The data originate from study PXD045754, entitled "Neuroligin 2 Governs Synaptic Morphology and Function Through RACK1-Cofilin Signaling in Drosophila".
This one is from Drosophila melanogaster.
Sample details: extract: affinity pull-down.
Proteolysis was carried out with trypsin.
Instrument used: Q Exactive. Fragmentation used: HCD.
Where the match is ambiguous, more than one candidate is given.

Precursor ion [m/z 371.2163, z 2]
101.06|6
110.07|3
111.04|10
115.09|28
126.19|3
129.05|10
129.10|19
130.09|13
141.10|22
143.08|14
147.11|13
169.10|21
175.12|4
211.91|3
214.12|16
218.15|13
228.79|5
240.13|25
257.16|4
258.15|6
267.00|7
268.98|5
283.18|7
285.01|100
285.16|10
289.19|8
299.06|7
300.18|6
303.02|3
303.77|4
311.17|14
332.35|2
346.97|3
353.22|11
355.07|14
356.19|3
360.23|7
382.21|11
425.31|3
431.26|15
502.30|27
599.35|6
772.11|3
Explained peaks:
147.11  y1
218.15  y2
289.19  y3
360.23  y4
431.26  y5
502.30  y6
599.35  y7
300.18  y7^2
143.08  b2
240.13  b3
311.17  b4
382.21  b5
129.10  y1-H2O
130.09  y1-NH3
115.09  a2
283.18  a4
214.12  int(AAA)
285.16  int(AAAA)
Assignment: AAPAAAAAK
Est. probability: 99%
PTMs: none | Molecular formula: C32H56N10O10 | Precursor error: -0.1 ppm | Backbone bonds with an ion: 7 of 8 | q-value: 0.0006 | From protein: Large ribosomal subunit protein eL22 (RpL22, P50887) | Protein positions: 24-32 | Measured neutral mass: 740.418 Da | Residues whose order the peaks leave open: none